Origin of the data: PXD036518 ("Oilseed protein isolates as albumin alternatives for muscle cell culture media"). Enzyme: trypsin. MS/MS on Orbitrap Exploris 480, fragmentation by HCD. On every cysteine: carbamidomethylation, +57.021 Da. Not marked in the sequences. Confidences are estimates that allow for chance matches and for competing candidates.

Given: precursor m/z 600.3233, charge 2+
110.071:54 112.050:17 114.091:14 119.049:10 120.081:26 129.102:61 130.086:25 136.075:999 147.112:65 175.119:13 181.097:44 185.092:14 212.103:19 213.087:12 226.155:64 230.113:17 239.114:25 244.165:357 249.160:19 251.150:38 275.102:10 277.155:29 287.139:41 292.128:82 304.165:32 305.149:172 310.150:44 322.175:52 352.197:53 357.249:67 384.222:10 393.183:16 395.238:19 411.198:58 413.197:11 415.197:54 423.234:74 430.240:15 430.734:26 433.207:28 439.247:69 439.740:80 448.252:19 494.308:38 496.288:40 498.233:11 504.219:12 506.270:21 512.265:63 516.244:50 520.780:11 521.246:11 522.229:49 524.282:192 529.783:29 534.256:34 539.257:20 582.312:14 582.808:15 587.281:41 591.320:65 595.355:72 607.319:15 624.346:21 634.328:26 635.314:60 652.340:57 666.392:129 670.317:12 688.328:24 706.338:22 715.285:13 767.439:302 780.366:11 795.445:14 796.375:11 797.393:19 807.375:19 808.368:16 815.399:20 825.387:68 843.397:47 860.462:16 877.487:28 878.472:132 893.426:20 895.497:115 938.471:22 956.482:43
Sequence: none found
Neutral mass: 1198.632 Da